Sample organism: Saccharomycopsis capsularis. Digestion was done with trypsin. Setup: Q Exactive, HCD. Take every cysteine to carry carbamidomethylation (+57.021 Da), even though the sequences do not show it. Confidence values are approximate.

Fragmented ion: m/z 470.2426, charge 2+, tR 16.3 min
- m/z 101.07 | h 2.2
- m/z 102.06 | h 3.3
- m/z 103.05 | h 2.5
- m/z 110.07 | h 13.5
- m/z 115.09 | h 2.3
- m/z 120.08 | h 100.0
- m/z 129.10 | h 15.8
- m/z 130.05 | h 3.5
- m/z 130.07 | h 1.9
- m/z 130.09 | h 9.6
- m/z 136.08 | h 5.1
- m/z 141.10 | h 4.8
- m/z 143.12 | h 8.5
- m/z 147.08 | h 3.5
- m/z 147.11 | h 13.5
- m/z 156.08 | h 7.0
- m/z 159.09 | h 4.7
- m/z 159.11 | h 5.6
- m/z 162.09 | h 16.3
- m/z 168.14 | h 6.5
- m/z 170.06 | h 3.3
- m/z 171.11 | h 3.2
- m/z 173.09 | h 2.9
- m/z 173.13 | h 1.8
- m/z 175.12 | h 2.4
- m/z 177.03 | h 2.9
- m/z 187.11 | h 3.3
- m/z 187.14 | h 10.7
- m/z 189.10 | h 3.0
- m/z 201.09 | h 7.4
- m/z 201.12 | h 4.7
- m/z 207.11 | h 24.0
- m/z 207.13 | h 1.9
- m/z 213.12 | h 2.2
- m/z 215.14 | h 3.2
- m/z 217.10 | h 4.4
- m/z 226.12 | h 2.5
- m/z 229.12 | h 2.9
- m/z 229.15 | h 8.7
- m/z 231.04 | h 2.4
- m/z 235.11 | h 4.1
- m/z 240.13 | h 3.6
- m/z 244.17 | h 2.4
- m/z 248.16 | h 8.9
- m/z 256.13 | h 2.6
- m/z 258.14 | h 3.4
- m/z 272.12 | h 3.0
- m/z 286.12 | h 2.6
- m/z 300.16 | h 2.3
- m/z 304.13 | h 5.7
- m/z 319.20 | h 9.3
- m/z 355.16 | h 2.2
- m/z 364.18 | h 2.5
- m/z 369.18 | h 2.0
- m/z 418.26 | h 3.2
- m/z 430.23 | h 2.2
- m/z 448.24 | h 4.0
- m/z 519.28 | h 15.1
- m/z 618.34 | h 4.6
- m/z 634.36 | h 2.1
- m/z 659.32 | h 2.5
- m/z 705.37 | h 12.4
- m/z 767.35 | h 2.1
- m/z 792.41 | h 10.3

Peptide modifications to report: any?
No, nothing to report.

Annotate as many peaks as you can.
[(120.08, "Imm-F"), (207.11, "a2"), (129.10, "y1-H2O"), (519.28, "y5"), (147.11, "y1"), (705.37, "y7"), (792.41, "y8"), (130.09, "y1-NH3"), (319.20, "y3"), (248.16, "y2"), (143.12, "internal VA-CO"), (201.09, "internal AE"), (304.13, "b3-H2O"), (159.11, "internal SV-CO"), (618.34, "y6"), (217.10, "b2-H2O"), (235.11, "b2"), (448.24, "y4"), (240.13, "internal SVA-H2O"), (258.14, "internal SVA"), (187.11, "internal SV"), (102.06, "Imm-E"), (171.11, "internal VA"), (272.12, "internal AEA"), (173.09, "internal AT"), (300.16, "internal VAE"), (430.23, "y4-H2O")]

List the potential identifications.
FSSVAEATK (99%)